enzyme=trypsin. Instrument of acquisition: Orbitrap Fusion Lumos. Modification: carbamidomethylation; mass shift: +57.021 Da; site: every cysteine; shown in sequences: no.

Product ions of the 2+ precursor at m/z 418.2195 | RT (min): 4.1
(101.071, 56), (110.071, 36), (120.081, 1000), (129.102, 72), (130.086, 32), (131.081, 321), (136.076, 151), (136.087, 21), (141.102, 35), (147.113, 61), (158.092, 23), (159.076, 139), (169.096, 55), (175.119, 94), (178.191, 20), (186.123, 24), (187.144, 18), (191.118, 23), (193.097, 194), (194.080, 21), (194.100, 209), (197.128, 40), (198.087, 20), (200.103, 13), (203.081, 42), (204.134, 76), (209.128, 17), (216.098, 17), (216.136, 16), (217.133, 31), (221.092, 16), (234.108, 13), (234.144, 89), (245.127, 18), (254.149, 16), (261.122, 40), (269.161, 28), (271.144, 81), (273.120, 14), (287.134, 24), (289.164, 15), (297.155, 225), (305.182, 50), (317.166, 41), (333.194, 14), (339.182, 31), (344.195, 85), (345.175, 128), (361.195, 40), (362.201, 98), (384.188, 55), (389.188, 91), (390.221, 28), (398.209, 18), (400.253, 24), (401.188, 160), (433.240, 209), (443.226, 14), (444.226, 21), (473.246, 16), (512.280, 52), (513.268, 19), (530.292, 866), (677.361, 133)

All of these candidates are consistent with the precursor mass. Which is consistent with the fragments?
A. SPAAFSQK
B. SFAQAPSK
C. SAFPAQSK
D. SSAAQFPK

The answer is C. Compare the matched b and y ions: 2 for A, 3 for B, 8 for C and 1 for D.

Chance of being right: 99%
Peak identities: imm F = 120.081, y5 = 530.292, a2 = 131.081, int PAQ = 297.155, y4 = 433.240, b2 = 159.076, y6 = 677.361, y3-17 = 345.175, y3 = 362.201, y2 = 234.144, y3-18 = 344.195, y1-18 = 129.102, y1 = 147.113, imm Q = 101.071, int PAQS = 384.188, int PA = 169.096, y5-18 = 512.280, int PA-28 = 141.102, y1-17 = 130.086, int FP-28 = 217.133, y6^2 = 339.182, int AQS = 287.134, int FPAQ = 444.226, int QS-18 = 198.087, y5-17 = 513.268, int FP = 245.127, int QS = 216.098, y2-18 = 216.136, int AQ = 200.103